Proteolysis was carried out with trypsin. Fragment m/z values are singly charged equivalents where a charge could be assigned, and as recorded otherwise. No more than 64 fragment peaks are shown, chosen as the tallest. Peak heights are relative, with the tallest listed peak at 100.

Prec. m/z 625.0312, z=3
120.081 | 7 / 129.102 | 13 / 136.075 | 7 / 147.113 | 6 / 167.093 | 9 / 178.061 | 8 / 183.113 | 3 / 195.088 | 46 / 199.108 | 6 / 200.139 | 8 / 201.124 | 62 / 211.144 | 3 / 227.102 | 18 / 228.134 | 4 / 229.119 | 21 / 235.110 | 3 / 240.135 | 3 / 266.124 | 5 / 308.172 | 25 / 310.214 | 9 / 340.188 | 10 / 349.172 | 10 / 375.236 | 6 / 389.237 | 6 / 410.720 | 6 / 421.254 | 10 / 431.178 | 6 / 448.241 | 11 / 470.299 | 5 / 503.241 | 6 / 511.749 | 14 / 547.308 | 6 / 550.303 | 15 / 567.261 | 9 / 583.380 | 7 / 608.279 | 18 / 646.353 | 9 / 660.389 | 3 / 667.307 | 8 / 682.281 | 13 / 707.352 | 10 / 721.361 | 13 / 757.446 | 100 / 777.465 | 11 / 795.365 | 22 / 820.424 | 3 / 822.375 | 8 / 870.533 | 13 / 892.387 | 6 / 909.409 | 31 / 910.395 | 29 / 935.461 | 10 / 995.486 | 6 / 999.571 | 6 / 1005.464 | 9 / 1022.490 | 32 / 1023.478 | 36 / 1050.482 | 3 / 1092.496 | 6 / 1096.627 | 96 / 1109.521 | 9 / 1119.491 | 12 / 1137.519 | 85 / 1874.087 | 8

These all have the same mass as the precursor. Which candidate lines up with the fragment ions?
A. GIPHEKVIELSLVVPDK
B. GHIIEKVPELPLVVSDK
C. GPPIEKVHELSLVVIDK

Result: B, GHIIEKVPELPLVVSDK. b and y ions matched: 4 for A, 15 for B and 1 for C.

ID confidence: 99%
Interpreted peaks: y1-H2O+ 129.102; y1+ 147.113; a2+ 167.093; b2+ 195.088; b3+ 308.172; internal PLV 310.214; internal PEL 340.188; y3+ 349.172; b7++ 389.237; b4+ 421.254; y4+ 448.241; internal IEKV 470.299; y5+ 547.308; b5+ 550.303; y6+ 660.389; y7+ 757.446; b7+ 777.465; y8+ 870.533; y9+ 999.571; y10+ 1096.627